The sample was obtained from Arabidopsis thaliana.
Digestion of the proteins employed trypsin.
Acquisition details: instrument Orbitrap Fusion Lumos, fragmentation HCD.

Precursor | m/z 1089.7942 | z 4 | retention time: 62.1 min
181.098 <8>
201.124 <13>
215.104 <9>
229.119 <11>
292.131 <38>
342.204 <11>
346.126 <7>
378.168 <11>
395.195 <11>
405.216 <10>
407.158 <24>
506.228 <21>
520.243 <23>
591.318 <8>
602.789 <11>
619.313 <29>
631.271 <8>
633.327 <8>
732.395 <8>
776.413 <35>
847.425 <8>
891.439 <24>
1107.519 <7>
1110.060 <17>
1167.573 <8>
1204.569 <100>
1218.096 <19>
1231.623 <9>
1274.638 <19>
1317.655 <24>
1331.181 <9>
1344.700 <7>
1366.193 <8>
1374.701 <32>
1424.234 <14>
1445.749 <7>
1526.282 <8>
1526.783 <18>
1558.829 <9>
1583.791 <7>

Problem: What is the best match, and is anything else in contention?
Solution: {"VDYQLIDITEDGFVSLLTDSGGTKDDLKLPTDDGLTAQMR": "confident"}

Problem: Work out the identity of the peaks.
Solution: 1204.569 = y11 | 292.131 = int YQ | 776.413 = y7 | 1374.701 = y26++ | 619.313 = b5 | 1317.655 = y12 | 407.158 = int DYQ | 891.439 = y8 | 520.243 = int DYQL | 506.228 = b4 | 1218.096 = y23++ | 1274.638 = y24++ | 1526.783 = y29++ 13C | 1110.060 = y21++ | 1424.234 = y27++ | 201.124 = int SL | 602.789 = y11++ | 342.204 = int LID | 378.168 = b3 | 229.119 = int ID | 405.216 = int YQL | 1331.181 = y25++ | 1558.829 = y14 | 215.104 = b2 | 1167.573 = y22++ | 732.395 = b6 | 591.318 = a5 | 1526.282 = y29++ | 847.425 = b7 | 1366.193 = y26-NH3++ | 346.126 = int TED | 1583.791 = y30++ | 1445.749 = y13 | 1107.519 = y10

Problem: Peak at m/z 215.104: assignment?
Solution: m/z 215.104 corresponds to b2, i.e. the first 2 residues (VD), charge 1+.

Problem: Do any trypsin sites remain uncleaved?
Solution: 2, located after K24 and K28.

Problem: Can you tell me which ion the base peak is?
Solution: That's y11 at m/z 1204.569, in other words the last 11 residues (PTDDGLTAQMR), charge 1+.

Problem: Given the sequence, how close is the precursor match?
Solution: By calculation the m/z is 1089.7914, which means an error of +2.5 ppm.